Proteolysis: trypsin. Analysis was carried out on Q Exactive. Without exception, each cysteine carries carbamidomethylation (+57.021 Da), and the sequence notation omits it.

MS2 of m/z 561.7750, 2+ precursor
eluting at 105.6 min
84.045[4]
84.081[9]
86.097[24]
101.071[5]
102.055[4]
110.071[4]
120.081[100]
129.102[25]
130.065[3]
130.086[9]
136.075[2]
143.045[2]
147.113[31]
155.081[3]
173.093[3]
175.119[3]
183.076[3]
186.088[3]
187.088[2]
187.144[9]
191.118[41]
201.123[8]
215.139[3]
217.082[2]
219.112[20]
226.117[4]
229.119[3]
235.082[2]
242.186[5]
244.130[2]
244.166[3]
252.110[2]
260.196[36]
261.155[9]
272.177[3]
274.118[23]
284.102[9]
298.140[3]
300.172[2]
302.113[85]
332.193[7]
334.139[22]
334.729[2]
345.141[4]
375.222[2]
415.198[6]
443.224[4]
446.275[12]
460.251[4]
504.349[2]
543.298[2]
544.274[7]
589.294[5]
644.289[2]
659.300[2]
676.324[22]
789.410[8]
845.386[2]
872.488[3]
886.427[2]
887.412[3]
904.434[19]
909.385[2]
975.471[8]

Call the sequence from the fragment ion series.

The uncharged mass of the precursor at m/z 561.7750 (2+) is 1121.535 Da.

y ions: C-terminus first, starting mass water plus a proton (19.018):
y1 147.113: +128.095 = K
y2 261.155: +114.042 = N
y3 332.193: +71.038 = A
y4 460.251: +128.058 = Q
y5 589.294: +129.043 = E
y6 676.324: +87.030 = S
y7 789.410: +113.086 = L/I
y8 904.434: +115.024 = D
y9 975.471: +71.037 = A
The whole peptide (MH+) lies 147.07 above the last y ion, matching F

The b-ion series, read from the N-terminus, with a start of 1.007 (one proton):
b2 219.112: +218.105 = a gap, perhaps A + F
b3 334.139: +115.027 = D

FADLSEQANK, calculated mass 1121.535 Da, is the peptide that was matched. These steps cannot tell L from I.

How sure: 99%
Marked peaks:
ion	m/z
y1	147.11
y2	261.16
y3	332.19
y4	460.25
y5	589.29
y6	676.32
y7	789.41
y8	904.43
y9	975.47
b2	219.11
b3	334.14
y1-H2O	129.10
y1-NH3	130.09
y2-NH3	244.13
y4-NH3	443.22
y6-NH3	659.30
y8-H2O	886.43
y8-NH3	887.41
a2	191.12
int AN	186.09
int LS	201.12
int SE	217.08
int DL	229.12
int SEQ	345.14
immonium E-H2O	84.05
immonium K-NH3	84.08
immonium L/I	86.10
immonium Q	101.07
immonium E	102.06
immonium F	120.08